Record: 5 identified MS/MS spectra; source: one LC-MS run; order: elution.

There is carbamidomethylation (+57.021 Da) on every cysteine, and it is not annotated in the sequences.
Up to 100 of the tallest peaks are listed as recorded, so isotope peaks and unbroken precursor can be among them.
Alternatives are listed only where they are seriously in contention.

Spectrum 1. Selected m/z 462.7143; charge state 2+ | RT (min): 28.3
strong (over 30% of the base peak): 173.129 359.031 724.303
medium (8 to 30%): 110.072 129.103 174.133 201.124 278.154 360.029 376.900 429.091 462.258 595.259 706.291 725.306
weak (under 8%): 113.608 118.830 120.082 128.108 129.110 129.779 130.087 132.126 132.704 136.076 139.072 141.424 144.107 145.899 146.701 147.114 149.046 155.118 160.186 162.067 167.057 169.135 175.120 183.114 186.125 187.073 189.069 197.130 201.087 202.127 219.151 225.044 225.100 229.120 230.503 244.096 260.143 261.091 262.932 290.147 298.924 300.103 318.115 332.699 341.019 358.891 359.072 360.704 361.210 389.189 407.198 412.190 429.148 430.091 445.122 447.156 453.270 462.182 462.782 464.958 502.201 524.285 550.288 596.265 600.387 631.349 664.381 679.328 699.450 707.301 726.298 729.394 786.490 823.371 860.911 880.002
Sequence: TVEGMEMK (0.99)
Ion assignments:
m/z 147.114: y1
m/z 278.154: y2
m/z 407.198: y3
m/z 595.259: y5
m/z 724.303: y6
m/z 823.371: y7
m/z 412.190: y7++
m/z 201.124: b2
m/z 129.103: y1-H2O
m/z 130.087: y1-NH3
m/z 260.143: y2-H2O
m/z 389.189: y3-H2O
m/z 706.291: y6-H2O
m/z 183.114: b2-H2O
m/z 173.129: a2
m/z 187.073: internal-EG
m/z 189.069: internal-GM
m/z 229.120: internal-VE
m/z 261.091: internal-ME
m/z 300.103: internal-EGM-H2O
m/z 318.115: internal-EGM
m/z 447.156: internal-EGME
m/z 174.133: a2 13C
m/z 202.127: b2 13C
m/z 596.265: y5 13C
m/z 707.301: y6-H2O 13C
m/z 725.306: y6 13C

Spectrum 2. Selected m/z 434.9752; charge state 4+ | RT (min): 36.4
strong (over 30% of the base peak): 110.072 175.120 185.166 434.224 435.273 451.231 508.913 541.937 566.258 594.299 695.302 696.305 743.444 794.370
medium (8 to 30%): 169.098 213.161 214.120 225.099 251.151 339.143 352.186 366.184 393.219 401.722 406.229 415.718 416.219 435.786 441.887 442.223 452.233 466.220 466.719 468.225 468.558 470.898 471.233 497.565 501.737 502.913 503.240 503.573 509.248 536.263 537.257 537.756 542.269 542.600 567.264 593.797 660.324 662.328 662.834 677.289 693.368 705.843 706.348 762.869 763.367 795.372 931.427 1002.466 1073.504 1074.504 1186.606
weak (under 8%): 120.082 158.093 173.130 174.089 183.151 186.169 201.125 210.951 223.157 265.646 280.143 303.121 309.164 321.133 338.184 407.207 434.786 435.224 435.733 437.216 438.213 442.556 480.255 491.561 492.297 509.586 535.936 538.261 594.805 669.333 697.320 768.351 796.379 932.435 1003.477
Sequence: IVNSHLAAHVEDFER (0.99)
Ion assignments:
m/z 175.120: y1
m/z 451.231: y3
m/z 566.258: y4
m/z 695.302: y5
m/z 794.370: y6
m/z 931.427: y7
m/z 466.220: y7++
m/z 1002.466: y8
m/z 501.737: y8++
m/z 1073.504: y9
m/z 537.257: y9++
m/z 593.797: y10++
m/z 662.328: y11++
m/z 441.887: y11+++
m/z 705.843: y12++
m/z 470.898: y12+++
m/z 762.869: y13++
m/z 508.913: y13+++
m/z 541.937: y14+++
m/z 213.161: b2
m/z 158.093: y1-NH3
m/z 677.289: y5-H2O
m/z 185.166: a2
m/z 214.120: internal-VN
m/z 223.157: internal-HL-CO
m/z 225.099: internal-SH
m/z 251.151: internal-HL
m/z 280.143: internal-AAH
m/z 321.133: internal-NSH-H2O
m/z 338.184: internal-SHL
m/z 339.143: internal-NSH
m/z 437.216: internal-AHVE
m/z 438.213: internal-VNSH
m/z 110.072: Imm-H
m/z 120.082: Imm-F
m/z 186.169: a2 13C
m/z 442.223: y11+++ 13C
m/z 442.556: y11+++ 13C2
m/z 452.233: y3 13C
m/z 466.719: y7++ 13C
m/z 471.233: y12+++ 13C
m/z 509.248: y13+++ 13C
m/z 509.586: y13+++ 13C2
m/z 537.756: y9++ 13C
m/z 538.261: y9++ 13C2
m/z 542.269: y14+++ 13C
m/z 542.600: y14+++ 13C2
m/z 567.264: y4 13C
m/z 594.299: y10++ 13C
m/z 594.805: y10++ 13C2
m/z 662.834: y11++ 13C
m/z 696.305: y5 13C
m/z 706.348: y12++ 13C
m/z 763.367: y13++ 13C
m/z 795.372: y6 13C
m/z 796.379: y6 13C2
m/z 932.435: y7 13C
m/z 1003.477: y8 13C
m/z 1074.504: y9 13C

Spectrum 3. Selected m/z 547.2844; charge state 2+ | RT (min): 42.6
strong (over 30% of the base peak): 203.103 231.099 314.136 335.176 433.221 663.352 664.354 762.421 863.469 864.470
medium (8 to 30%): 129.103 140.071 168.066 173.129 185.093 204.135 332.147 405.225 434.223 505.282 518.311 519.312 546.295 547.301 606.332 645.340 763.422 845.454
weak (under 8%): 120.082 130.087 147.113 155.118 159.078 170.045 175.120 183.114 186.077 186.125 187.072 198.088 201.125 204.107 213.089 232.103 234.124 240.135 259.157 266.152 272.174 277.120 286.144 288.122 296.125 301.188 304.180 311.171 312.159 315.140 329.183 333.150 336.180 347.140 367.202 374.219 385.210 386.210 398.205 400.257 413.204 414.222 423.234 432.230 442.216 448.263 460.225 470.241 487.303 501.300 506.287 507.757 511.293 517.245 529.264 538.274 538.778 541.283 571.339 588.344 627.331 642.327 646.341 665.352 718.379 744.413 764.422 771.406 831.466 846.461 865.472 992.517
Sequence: TETVGTGIMGK (0.99)
Ion assignments:
m/z 147.113: y1
m/z 204.135: y2
m/z 335.176: y3
m/z 448.263: y4
m/z 505.282: y5
m/z 606.332: y6
m/z 663.352: y7
m/z 762.421: y8
m/z 863.469: y9
m/z 992.517: y10
m/z 231.099: b2
m/z 332.147: b3
m/z 129.103: y1-H2O
m/z 130.087: y1-NH3
m/z 186.125: y2-H2O
m/z 645.340: y7-H2O
m/z 744.413: y8-H2O
m/z 845.454: y9-H2O
m/z 423.234: y9-H2O++
m/z 213.089: b2-H2O
m/z 314.136: b3-H2O
m/z 413.204: b4-H2O
m/z 203.103: a2
m/z 538.274: p-H2O++
m/z 159.078: internal-GT
m/z 173.129: internal-TV-CO
m/z 183.114: internal-TV-H2O
m/z 201.125: internal-TV
m/z 329.183: internal-GTGI
m/z 204.107: a2 13C
m/z 232.103: b2 13C
m/z 315.140: b3-H2O 13C
m/z 333.150: b3 13C
m/z 336.180: y3 13C
m/z 506.287: y5 13C
m/z 538.778: p-H2O++ 13C
m/z 646.341: y7-H2O 13C
m/z 664.354: y7 13C
m/z 665.352: y7 13C2
m/z 763.422: y8 13C
m/z 764.422: y8 13C2
m/z 846.461: y9-H2O 13C
m/z 864.470: y9 13C
m/z 865.472: y9 13C2

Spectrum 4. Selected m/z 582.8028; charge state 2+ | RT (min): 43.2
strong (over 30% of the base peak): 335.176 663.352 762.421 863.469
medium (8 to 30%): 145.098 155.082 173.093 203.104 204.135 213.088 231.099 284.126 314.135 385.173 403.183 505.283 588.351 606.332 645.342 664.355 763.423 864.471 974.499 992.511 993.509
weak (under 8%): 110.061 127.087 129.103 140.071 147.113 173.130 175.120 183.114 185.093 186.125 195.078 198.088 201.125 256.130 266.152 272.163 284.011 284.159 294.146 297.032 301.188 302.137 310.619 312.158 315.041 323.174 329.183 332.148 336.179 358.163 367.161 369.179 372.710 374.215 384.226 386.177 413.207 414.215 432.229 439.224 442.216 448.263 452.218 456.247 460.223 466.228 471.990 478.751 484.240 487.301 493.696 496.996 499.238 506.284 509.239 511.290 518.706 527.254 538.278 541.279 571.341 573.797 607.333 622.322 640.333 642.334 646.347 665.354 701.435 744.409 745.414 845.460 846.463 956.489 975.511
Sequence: ATETVGTGIMGK (0.99)
Ion assignments:
m/z 147.113: y1
m/z 204.135: y2
m/z 335.176: y3
m/z 448.263: y4
m/z 505.283: y5
m/z 606.332: y6
m/z 663.352: y7
m/z 762.421: y8
m/z 863.469: y9
m/z 992.511: y10
m/z 173.093: b2
m/z 302.137: b3
m/z 403.183: b4
m/z 129.103: y1-H2O
m/z 186.125: y2-H2O
m/z 645.342: y7-H2O
m/z 323.174: y7-H2O++
m/z 744.409: y8-H2O
m/z 372.710: y8-H2O++
m/z 845.460: y9-H2O
m/z 974.499: y10-H2O
m/z 538.278: y11-H2O++
m/z 155.082: b2-H2O
m/z 284.126: b3-H2O
m/z 385.173: b4-H2O
m/z 484.240: b5-H2O
m/z 145.098: a2
m/z 573.797: p-H2O++
m/z 173.130: internal-TV-CO
m/z 183.114: internal-TV-H2O
m/z 201.125: internal-TV
m/z 203.104: internal-TE-CO
m/z 213.088: internal-TE-H2O
m/z 231.099: internal-TE
m/z 272.163: internal-TGI
m/z 314.135: internal-TET-H2O
m/z 329.183: internal-GTGI
m/z 332.148: internal-TET
m/z 336.179: y3 13C
m/z 386.177: b4-H2O 13C
m/z 506.284: y5 13C
m/z 607.333: y6 13C
m/z 646.347: y7-H2O 13C
m/z 664.355: y7 13C
m/z 665.354: y7 13C2
m/z 745.414: y8-H2O 13C
m/z 763.423: y8 13C
m/z 846.463: y9-H2O 13C
m/z 864.471: y9 13C
m/z 975.511: y10-H2O 13C
m/z 993.509: y10 13C

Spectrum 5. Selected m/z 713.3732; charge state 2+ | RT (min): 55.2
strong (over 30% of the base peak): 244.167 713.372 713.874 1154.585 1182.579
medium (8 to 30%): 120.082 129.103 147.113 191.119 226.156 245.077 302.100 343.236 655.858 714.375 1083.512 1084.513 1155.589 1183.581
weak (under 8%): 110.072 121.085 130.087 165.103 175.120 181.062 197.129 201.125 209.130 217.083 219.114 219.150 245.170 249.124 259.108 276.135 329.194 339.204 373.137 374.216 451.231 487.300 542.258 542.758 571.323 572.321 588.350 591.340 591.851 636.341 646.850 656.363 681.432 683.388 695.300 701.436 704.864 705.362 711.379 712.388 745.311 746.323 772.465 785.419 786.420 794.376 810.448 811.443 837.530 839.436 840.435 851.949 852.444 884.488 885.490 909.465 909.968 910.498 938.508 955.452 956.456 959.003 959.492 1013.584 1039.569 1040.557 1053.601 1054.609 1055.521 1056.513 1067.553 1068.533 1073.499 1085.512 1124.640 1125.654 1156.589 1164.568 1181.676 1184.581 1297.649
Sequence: DEGASERPLQVPK (0.99)
Ion assignments:
m/z 147.113: y1
m/z 244.167: y2
m/z 343.236: y3
m/z 681.432: y6
m/z 837.530: y7
m/z 1053.601: y9
m/z 1124.640: y10
m/z 1181.676: y11
m/z 591.340: y11++
m/z 655.858: y12++
m/z 245.077: b2
m/z 302.100: b3
m/z 373.137: b4
m/z 745.311: b7
m/z 955.452: b9
m/z 1083.512: b10
m/z 542.258: b10++
m/z 1182.579: b11
m/z 129.103: y1-H2O
m/z 130.087: y1-NH3
m/z 226.156: y2-H2O
m/z 646.850: y12-H2O++
m/z 1164.568: b11-H2O
m/z 217.083: a2
m/z 1055.521: a10
m/z 1154.585: a11
m/z 704.864: p-NH3++
m/z 713.372: p++
m/z 197.129: internal-VP
m/z 339.204: internal-PLQ
m/z 245.170: y2 13C
m/z 542.758: b10++ 13C
m/z 656.363: y12++ 13C
m/z 705.362: p-NH3++ 13C
m/z 713.874: p++ 13C
m/z 714.375: p++ 13C2
m/z 956.456: b9 13C
m/z 1054.609: y9 13C
m/z 1084.513: b10 13C
m/z 1085.512: b10 13C2
m/z 1155.589: a11 13C
m/z 1156.589: a11 13C2
m/z 1183.581: b11 13C
m/z 1184.581: b11 13C2

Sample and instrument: The sample analysed here came from Homo sapiens. Fragmentation used: HCD.